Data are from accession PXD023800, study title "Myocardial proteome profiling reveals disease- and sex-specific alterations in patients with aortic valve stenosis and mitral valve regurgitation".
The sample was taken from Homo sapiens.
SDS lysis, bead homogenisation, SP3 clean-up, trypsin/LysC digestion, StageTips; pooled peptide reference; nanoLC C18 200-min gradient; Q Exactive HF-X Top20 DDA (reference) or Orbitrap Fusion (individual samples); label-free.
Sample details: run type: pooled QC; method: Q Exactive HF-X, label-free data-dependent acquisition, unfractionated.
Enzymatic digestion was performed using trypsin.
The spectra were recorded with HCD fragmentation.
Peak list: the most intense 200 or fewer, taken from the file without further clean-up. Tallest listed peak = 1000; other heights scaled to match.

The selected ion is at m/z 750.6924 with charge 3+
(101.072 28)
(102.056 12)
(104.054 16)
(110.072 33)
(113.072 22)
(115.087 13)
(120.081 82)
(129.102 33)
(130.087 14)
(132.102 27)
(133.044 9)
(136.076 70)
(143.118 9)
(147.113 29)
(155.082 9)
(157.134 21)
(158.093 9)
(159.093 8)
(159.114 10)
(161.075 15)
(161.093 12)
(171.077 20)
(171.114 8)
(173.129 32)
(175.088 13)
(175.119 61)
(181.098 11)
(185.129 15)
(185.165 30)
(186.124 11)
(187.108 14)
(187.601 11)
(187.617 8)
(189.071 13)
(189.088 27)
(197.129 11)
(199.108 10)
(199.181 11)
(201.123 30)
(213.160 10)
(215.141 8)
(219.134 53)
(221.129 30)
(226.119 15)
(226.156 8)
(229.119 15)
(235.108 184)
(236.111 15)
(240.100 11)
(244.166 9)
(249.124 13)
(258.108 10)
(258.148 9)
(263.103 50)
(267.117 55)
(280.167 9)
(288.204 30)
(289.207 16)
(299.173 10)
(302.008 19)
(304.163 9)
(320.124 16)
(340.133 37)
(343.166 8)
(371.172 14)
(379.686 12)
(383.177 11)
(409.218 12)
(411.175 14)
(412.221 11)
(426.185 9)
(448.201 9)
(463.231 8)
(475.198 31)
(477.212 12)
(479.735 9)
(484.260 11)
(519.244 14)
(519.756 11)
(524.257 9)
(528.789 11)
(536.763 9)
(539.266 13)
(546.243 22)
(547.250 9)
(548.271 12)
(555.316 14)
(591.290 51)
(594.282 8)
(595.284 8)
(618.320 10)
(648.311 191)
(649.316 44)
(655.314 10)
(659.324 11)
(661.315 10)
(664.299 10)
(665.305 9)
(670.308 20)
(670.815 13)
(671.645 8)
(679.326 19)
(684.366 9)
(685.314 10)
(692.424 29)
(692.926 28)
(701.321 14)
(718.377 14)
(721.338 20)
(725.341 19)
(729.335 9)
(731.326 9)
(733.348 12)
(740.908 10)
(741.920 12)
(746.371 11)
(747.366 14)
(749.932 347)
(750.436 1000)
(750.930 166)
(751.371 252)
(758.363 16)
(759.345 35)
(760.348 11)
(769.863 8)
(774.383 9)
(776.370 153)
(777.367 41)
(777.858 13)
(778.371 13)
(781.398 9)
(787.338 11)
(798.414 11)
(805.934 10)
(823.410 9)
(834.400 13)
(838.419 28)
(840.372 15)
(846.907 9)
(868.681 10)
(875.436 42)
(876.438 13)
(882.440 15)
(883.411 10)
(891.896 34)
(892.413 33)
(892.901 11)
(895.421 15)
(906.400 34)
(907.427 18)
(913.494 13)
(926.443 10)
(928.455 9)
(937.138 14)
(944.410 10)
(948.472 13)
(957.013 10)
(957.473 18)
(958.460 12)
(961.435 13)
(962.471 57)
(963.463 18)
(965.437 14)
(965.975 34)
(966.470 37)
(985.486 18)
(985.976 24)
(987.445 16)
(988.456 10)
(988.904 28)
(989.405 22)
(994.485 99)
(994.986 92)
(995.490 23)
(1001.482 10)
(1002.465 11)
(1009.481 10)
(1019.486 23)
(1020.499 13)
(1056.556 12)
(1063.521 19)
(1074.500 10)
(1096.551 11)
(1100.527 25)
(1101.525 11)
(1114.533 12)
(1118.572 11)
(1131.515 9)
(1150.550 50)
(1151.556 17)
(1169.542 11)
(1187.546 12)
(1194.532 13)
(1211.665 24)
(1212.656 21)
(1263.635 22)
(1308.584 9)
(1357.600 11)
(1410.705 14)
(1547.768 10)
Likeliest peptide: DFGPASQHFLSTSVQGPW[+3.9949]ER
ID confidence: fairly high, 85%
Theoretical neutral mass: 2249.0501 Da; Error: +2.3 ppm; Backbone bonds with an ion: 15 of 19; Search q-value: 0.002; Source protein: Dystrophin (DMD, P11532); Position in protein: 3044-3063; Neutral mass: 2249.055 Da
Identified fragments: 101.072 is imm. Q, 102.056 is imm. E, 110.072 is imm. H, 120.081 is imm. F, 155.082 is int GP, 158.093 is y1-NH3, 159.093 is imm. W, 159.114 is int SV-CO, 161.093 is int ST-CO, 171.077 is int ST-H2O, 173.129 is int LS-CO, 175.119 is y1, 187.108 is int SV, 189.088 is int ST, 201.123 is int LS, 226.119 is int GPA, 235.108 is a2, 236.111 is a2 isotope, 263.103 is b2, 304.163 is y2, 320.124 is b3, 379.686 is y6-H2O++, 477.212 is y3-NH3, 591.290 is y4, 594.282 is b11++, 648.311 is y5, 649.316 is y5 isotope, 729.335 is b14-NH3++, 758.363 is y6-H2O, 759.345 is y6-NH3, 760.348 is y6-NH3 isotope, 774.383 is y13++, 776.370 is y6, 777.367 is y6 isotope, 778.371 is y6 2nd isotope, 838.419 is y14++, 840.372 is b8, 875.436 is y7, 876.438 is y7 isotope, 957.473 is y17-NH3++, 962.471 is y8, 965.437 is b18-NH3++, 965.975 is y17++, 966.470 is y17++ isotope, 985.486 is y18-H2O++, 985.976 is y18-NH3++, 987.445 is b9, 988.456 is b9 isotope, 994.485 is y18++, 994.986 is y18++ isotope, 995.490 is y18++ 2nd isotope, 1063.521 is y9, 1100.527 is b10, 1101.525 is b10 isotope, 1150.550 is y10, 1151.556 is y10 isotope, 1169.542 is b11-H2O, 1187.546 is b11, 1263.635 is y11, 1410.705 is y12, 1547.768 is y13